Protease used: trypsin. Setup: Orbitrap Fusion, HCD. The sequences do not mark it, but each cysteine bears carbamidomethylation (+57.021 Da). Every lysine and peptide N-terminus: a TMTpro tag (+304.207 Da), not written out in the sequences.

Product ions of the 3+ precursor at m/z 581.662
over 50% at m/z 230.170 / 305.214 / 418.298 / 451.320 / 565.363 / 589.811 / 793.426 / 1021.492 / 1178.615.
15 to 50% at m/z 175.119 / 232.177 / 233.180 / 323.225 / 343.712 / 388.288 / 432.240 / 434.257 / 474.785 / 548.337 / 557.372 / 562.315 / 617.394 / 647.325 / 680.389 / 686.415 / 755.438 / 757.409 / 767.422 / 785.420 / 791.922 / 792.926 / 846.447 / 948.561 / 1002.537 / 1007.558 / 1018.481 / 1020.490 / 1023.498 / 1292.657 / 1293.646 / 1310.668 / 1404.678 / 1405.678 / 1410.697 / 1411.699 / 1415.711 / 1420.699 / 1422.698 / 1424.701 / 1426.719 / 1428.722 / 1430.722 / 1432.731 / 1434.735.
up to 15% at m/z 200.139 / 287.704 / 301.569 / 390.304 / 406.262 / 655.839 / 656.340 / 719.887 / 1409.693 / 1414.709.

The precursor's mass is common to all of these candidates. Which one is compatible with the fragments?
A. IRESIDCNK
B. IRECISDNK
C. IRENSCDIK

Answer B: IRECISDNK.

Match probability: 99%
Ions assigned:
305.214	intact tag
451.320	y(1)+
565.363	y(2)+
589.811	b(7)++
418.298	b(1)+
1178.615	b(7)+
686.415	b(3)-NH3+
846.447	b(4)-NH3+
767.422	y(4)+
432.240	b(4)++
343.712	b(3)-NH3++
548.337	y(2)-NH3+
557.372	b(2)-NH3+
680.389	y(3)+
1292.657	b(8)+
390.304	a(1)+
287.704	b(2)++